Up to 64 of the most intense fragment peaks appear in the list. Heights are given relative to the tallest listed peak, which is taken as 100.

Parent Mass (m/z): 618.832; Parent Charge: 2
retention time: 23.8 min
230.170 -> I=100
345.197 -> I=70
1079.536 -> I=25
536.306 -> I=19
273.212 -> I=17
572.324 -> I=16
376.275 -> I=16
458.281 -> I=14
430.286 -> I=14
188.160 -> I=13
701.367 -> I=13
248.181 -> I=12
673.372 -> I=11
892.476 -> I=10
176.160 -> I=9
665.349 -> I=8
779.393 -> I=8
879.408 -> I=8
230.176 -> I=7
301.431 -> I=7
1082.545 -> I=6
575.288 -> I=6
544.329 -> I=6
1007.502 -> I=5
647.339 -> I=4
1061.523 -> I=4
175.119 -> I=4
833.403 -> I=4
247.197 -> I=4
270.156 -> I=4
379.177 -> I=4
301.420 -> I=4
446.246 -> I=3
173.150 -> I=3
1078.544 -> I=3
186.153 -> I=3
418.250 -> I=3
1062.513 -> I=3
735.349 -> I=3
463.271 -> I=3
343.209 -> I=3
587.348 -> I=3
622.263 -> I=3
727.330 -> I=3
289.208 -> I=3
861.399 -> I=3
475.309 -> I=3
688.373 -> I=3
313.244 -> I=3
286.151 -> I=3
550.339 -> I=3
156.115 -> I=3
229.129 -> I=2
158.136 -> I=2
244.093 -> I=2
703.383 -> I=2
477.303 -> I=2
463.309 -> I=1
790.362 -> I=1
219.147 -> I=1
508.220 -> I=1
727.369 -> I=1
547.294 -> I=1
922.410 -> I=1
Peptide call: (+229.16)-DINLVPT(+79.97)R
Match confidence: highly likely, 85%
Modifications: a TMT 6/10/11-plex tag on the N-terminus and phosphorylation on T7
Molecular formula: C48[13C]4H91N13[15N]O18P
Theoretical neutral mass: 1235.6478 Da
Share of listed intensity explained: 47%
Bonds covered: 4 of 7
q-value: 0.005
Protein: Pleckstrin homology domain-containing family A member 6 (Plekha6, Q7TQG1)
Position in protein: 871-878
Organism: Mus musculus
Measured neutral mass: 1235.649 Da
Fragment ions: y1 175.119 | whole tag 230.170 | b1 345.197 | a2 430.286 | b2 458.281 | a3 544.329 | b3 572.324 | y5 665.349 | y6 779.393 | y7 892.476

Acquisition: The material is from Mus musculus. Conditions of this sample: run type: fraction series; material: hippocampus; time: 12 months of age; extract: RIPA-insoluble fraction (8 M urea, 2% SDS); tmt mix: wild type and N40K transgenic; fraction: 30. The peptides result from digestion with trypsin. Mass spectrometer: Q Exactive HF. Fragmentation method: HCD.